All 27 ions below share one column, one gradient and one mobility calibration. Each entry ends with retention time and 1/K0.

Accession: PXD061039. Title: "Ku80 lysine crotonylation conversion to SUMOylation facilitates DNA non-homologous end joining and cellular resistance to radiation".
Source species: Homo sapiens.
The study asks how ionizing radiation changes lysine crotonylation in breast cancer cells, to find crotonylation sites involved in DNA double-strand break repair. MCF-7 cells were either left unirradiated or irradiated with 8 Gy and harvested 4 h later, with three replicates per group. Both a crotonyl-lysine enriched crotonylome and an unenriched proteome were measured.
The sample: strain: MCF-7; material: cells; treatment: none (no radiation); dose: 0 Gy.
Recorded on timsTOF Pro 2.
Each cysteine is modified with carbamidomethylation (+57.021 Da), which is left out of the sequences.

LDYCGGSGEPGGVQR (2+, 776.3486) RT 13.3 min; 1/K0 = 1.010
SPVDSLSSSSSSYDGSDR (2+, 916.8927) RT 20.1 min; 1/K0 = 1.090
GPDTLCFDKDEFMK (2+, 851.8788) RT 40.4 min; 1/K0 = 1.084
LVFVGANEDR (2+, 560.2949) RT 24.1 min; 1/K0 = 0.917
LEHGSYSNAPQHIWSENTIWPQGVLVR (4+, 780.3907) RT 57.7 min; 1/K0 = 0.975
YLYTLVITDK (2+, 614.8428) RT 49.2 min; 1/K0 = 0.935
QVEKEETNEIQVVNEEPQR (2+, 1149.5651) RT 18.2 min; 1/K0 = 1.220
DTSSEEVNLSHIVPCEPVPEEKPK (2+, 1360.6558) RT 43.2 min; 1/K0 = 1.346
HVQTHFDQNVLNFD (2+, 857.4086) RT 38.6 min; 1/K0 = 1.079
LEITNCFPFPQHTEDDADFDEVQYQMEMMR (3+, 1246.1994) RT 77.6 min; 1/K0 = 1.115
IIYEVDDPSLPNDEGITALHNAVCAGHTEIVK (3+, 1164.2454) RT 61.4 min; 1/K0 = 1.157
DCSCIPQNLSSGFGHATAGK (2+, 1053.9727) RT 32.9 min; 1/K0 = 1.216
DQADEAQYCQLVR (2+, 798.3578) RT 27.6 min; 1/K0 = 1.021
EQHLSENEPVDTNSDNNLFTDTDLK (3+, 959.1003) RT 42.3 min; 1/K0 = 1.026
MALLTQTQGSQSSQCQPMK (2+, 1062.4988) RT 26.6 min; 1/K0 = 1.198
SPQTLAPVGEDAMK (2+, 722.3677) RT 25.4 min; 1/K0 = 0.996
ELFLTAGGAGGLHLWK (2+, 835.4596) RT 62.6 min; 1/K0 = 1.175
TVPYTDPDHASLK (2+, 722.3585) RT 15.2 min; 1/K0 = 1.009
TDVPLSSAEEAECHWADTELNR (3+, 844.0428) RT 51.3 min; 1/K0 = 0.969
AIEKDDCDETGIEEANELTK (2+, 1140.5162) RT 26.5 min; 1/K0 = 1.241
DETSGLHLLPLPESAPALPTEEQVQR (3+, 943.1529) RT 71.4 min; 1/K0 = 0.989
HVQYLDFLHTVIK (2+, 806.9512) RT 56.0 min; 1/K0 = 1.123
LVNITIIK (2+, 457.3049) RT 39.6 min; 1/K0 = 0.812
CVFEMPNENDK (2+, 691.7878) RT 28.5 min; 1/K0 = 0.980
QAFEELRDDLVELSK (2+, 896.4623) RT 60.8 min; 1/K0 = 1.150
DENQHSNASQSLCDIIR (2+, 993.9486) RT 30.4 min; 1/K0 = 1.143
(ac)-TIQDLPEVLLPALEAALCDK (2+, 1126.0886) RT 81.5 min; 1/K0 = 1.306